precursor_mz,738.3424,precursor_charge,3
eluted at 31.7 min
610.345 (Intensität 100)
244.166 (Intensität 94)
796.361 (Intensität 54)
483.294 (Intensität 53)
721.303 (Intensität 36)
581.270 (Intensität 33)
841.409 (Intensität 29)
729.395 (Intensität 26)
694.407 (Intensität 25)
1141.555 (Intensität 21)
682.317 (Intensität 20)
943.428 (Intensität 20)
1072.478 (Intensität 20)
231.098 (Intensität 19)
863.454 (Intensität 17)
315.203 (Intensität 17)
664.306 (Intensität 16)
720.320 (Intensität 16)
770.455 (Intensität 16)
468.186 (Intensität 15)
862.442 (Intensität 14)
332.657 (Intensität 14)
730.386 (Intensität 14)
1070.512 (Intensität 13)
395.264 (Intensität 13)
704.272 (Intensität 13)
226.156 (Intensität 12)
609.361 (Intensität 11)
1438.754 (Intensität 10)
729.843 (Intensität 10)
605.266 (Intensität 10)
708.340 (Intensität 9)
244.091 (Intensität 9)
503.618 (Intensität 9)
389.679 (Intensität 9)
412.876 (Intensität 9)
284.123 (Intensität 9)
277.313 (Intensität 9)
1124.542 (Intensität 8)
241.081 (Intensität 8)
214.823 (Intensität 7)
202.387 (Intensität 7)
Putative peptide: HGGTDLTNFEATQDQDPAAPK
How sure: 0.99
PTMs: none
Formula: C93H141N27O36
Precursor error: +1.0 ppm
Intensity explained: 52%
Bond coverage: 11 of 20
Protein's organism: Chaetomium thermophilum
Residues whose order the peaks leave open: H1-D5, T12-Q13, D14-D16, P17-A18, P20-K21
Fragment annotation:
244.166 y(2) +PK
315.203 y(3) +A
483.294 y(5) +PA
841.409 y(8) +DQD
1070.512 y(10) +TQ
1141.555 y(11) +A
468.186 b(5)
581.270 b(6) +L
682.317 b(7) +T
796.361 b(8) +N
943.428 b(9) +F
1072.478 b(10) +E
226.156 y(2)-18
664.306 b(7)-18
332.657 b(7)-18^2
389.679 b(8)-18^2
244.091 internal QD
284.123 internal DPA

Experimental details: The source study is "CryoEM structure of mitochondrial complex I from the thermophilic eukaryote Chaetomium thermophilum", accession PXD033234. Sample source (organism): Thermochaetoides thermophila. The sample: material: purified mitochondrial complex I. The digestion used trypsin. How were the spectra acquired? On Orbitrap Fusion Lumos, using HCD.